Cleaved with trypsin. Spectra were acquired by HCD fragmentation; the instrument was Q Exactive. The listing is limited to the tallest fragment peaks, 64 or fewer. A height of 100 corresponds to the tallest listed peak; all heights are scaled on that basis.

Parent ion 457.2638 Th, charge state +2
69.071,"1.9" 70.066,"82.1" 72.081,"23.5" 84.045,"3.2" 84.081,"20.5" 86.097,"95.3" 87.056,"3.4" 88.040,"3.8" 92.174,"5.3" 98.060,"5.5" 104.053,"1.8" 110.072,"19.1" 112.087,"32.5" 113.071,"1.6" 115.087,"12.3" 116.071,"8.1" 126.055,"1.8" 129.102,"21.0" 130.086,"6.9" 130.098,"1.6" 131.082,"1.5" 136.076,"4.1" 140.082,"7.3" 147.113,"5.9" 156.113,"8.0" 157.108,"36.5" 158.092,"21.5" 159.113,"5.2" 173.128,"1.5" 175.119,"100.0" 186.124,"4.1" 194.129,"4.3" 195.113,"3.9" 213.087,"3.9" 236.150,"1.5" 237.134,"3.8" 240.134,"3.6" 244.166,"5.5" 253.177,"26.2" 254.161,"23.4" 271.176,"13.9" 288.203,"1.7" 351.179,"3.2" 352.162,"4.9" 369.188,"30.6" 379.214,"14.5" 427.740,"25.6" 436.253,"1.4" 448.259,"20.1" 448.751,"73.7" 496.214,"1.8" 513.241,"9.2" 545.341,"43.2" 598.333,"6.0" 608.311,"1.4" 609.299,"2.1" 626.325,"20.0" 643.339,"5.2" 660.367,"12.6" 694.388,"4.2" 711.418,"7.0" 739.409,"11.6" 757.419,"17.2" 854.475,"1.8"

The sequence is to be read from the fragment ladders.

Given a precursor m/z of 457.2638 and a charge of 2+, the neutral mass equals 912.513 Da.

y series from the C-terminal end, starting value H2O + H+ (19.018):
y1 175.119: +156.101 = R
y2 288.203: +113.084 = L/I
y 545.341: +257.138 = a gap that may be E + K, or R + T (this step gives no order)
y 660.367: +115.026 = D
y 757.419: +97.052 = P
What remains between the final y ion and the whole peptide (MH+)? 156.10 = R

b ladder as read from the N-terminus, with a proton (1.007) as the base:
b2 254.161: +253.154 = a gap that may be P + R (this step gives no order)
b3 369.188: +115.027 = D
b5 513.241: +144.053 = a gap that may be G + S (this step gives no order)
b6 626.325: +113.084 = L/I
b7 739.409: +113.084 = L/I
Subtract the last b ion from the whole peptide (MH+, less water): 156.10 = R

So far the sequence reads RPD[144.053]LLR, with masses in place of the unread parts. Mass does not tell L from I, so L stands for either.

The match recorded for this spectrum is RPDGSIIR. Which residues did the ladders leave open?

Gap 144.053 -> GS (144.053)
Its calculated mass is 912.514 Da, and the precursor gives 912.513.

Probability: 99%
Peak annotations: 70.066 is imm P, 86.097 is imm L/I, 88.040 is imm D, 112.087 is imm R-NH3, 157.108 is y1-H2O, 158.092 is y1-NH3, 175.119 is y1, 213.087 is internal PD, 236.150 is b2-H2O, 237.134 is b2-NH3, 254.161 is b2, 271.176 is y2-NH3, 288.203 is y2, 351.179 is b3-H2O, 352.162 is b3-NH3, 369.188 is b3, 379.214 is y7²⁺, 448.259 is precursor-H2O²⁺, 448.751 is precursor-NH3²⁺, 496.214 is b5-NH3, 513.241 is b5, 545.341 is y5, 598.333 is a6, 608.311 is b6-H2O, 609.299 is b6-NH3, 626.325 is b6, 643.339 is y6-NH3, 660.367 is y6, 711.418 is a7, 739.409 is b7, 757.419 is y7